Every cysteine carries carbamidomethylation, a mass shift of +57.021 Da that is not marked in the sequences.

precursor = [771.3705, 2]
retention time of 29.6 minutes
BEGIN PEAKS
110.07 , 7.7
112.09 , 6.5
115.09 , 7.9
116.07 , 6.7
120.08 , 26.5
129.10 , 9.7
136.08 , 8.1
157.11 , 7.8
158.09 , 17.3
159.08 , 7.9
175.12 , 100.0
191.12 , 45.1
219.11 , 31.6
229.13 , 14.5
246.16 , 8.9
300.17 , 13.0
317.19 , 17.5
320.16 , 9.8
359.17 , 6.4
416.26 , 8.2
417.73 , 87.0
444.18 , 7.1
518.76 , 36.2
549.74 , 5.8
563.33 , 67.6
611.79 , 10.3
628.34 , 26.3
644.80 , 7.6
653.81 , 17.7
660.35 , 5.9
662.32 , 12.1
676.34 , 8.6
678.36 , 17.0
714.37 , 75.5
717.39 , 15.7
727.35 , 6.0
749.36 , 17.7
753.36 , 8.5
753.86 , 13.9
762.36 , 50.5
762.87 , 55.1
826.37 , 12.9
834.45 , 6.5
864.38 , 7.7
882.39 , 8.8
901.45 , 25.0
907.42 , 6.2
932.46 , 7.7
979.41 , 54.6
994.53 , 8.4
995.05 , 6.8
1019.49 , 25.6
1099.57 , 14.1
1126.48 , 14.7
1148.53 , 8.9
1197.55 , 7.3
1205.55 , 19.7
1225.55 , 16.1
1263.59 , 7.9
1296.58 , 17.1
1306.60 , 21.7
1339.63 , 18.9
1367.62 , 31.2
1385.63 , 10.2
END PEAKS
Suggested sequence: AFTGESDRDFVAAR
Match confidence: very high, 99%
PTMs: none; Chemical formula: C66H100N20O23; Share of listed intensity explained: 74%; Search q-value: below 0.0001; Protein match: Methyltransferase (FRAAL5015, Q0RFT6); Taxon: Frankia alni; Measured neutral mass: 1540.726 Da
Fragment ions:
imm R-NH3: 112.09
imm F: 120.08
y1-H2O+: 157.11
y1-NH3+: 158.09
internal TG: 159.08
y1+: 175.12
a2+: 191.12
b2+: 219.11
y2-NH3+: 229.13
y2+: 246.16
y3-NH3+: 300.17
y3+: 317.19
b3+: 320.16
b4-H2O+: 359.17
y4+: 416.26
y7++: 417.73
y9++: 518.76
y5+: 563.33
y11++: 611.79
y12-NH3++: 653.81
y6-H2O+: 660.35
y12++: 662.32
y6+: 678.36
y13-NH3++: 727.35
precursor-H2O++: 762.36
precursor-NH3++: 762.87
b8+: 864.38
y8-NH3+: 932.46
b9+: 979.41
y9-NH3+: 1019.49
b10+: 1126.48
y10-NH3+: 1148.53
a11+: 1197.55
y11-NH3+: 1205.55
b11+: 1225.55
b12+: 1296.58
y12-NH3+: 1306.60
a13+: 1339.63
b13+: 1367.62

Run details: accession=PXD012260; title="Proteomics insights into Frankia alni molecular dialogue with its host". organism=Frankia alni ACN14a. Sample conditions: strain: ACN14a. The enzyme used for digestion was trypsin. Analysis was carried out on Q Exactive.